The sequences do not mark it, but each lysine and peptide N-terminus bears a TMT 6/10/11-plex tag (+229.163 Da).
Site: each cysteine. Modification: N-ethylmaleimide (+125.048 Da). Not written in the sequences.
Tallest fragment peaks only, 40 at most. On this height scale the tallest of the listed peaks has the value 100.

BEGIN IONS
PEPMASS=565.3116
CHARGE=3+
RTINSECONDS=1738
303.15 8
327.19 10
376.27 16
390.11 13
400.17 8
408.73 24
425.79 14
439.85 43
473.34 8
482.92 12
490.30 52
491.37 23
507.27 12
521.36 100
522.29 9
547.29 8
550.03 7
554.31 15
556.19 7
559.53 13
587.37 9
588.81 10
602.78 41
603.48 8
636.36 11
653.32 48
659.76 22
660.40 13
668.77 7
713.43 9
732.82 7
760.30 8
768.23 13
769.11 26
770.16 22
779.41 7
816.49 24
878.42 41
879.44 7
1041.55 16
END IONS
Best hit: HLCAVYYNK [0.99]
PTMs: only the fixed ones
Chemical formula: C73[13C]8H122N16[15N]2O19S
Precursor mass error: +3.9 ppm
Matched intensity: 69%
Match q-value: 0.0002
Observed mass: 1692.913 Da
Residues the ladder does not order: H1-A4
Interpreted peaks:
  327.19 y3(2+)
  376.27 y1
  390.11 b4(2+)
  408.73 y4(2+)
  439.85 b5(2+)
  473.34 y2-NH3
  490.30 y2
  491.37 y2 isotope
  521.36 b6(2+)
  559.53 precursor-H2O(3+)
  602.78 b7(2+)
  636.36 y3-NH3
  653.32 y3
  659.76 b8(2+)
  779.41 b4
  816.49 y4
  878.42 b5
  879.44 b5 isotope
  1041.55 b6

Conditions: The sample was prepared from Mus musculus. Protease: trypsin. Instrument: LTQ Orbitrap Velos (fragmentation by CID). Fragment m/z values are accurate only to about 0.5.